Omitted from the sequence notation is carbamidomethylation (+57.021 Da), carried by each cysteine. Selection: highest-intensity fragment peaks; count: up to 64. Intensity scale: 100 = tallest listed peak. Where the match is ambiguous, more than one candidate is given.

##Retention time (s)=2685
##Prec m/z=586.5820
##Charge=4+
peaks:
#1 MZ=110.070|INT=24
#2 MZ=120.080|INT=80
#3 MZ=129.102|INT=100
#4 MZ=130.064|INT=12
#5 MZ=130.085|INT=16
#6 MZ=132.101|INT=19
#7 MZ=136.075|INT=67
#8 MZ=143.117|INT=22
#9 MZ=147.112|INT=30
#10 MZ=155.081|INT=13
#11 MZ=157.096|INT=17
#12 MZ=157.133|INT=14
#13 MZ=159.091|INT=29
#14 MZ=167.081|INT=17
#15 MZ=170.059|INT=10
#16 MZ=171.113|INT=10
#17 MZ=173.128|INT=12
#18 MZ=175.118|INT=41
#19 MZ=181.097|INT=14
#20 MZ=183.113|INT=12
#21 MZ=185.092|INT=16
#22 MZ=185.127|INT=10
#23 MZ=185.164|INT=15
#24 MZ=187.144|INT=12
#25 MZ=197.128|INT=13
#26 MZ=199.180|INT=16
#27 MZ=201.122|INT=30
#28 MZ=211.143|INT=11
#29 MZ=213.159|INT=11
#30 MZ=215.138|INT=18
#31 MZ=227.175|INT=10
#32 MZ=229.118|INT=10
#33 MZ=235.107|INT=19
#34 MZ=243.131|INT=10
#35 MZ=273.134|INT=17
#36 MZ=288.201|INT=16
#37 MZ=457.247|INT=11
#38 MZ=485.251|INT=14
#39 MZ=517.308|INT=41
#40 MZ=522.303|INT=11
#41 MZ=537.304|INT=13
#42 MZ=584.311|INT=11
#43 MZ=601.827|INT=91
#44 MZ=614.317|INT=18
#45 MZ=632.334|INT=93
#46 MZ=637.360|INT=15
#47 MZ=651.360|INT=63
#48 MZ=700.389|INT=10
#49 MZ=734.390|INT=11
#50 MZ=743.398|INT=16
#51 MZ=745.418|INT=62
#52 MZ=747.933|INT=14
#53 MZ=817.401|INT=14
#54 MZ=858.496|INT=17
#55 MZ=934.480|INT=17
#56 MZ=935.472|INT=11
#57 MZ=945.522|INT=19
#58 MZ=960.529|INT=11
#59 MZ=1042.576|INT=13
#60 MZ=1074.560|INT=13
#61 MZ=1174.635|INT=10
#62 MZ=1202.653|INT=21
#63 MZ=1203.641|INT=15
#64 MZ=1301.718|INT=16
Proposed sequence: KSFASRPSVLEVPSLLDTQLR (confident)
Modifications: none
Formula: C104H175N29O32
Theoretical neutral mass: 2342.2958 Da
Precursor mass error: +1.3 ppm
Matched intensity: 60%
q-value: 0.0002
Precursor neutral mass: 2342.299 Da
Ion assignments:
y1 175.118
y2 288.201
y4 517.308
y5 632.334
y6 745.418
y7 858.496
y8 945.522
y9 1042.576
y17³⁺ 637.360
b9 960.529
b10²⁺ 537.304
b11 1202.653
b11²⁺ 601.827
b12 1301.718
b12²⁺ 651.360
b14²⁺ 743.398
y5-H2O 614.317
b14-H2O²⁺ 734.390
PS-CO internal 157.096
PS-H2O internal 167.081
SL-CO internal 173.128
SL-H2O internal 183.113
PS internal 185.092
VL-CO internal 185.164
VP internal 197.128
LL-CO internal 199.180
SL internal 201.122
VL internal 213.159
LE-CO internal 215.138
LL internal 227.175
EV internal 229.118
SF internal 235.107
LE internal 243.131
imm(F) 120.080

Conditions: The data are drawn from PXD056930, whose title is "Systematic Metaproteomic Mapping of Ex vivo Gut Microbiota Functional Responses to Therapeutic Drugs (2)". Experimental condition: organism: human gut metagenome; material: feces (ex vivo cultured gut microbiota). Proteins were cut into peptides with trypsin. Spectra were acquired by HCD fragmentation; the instrument was Orbitrap Exploris 480.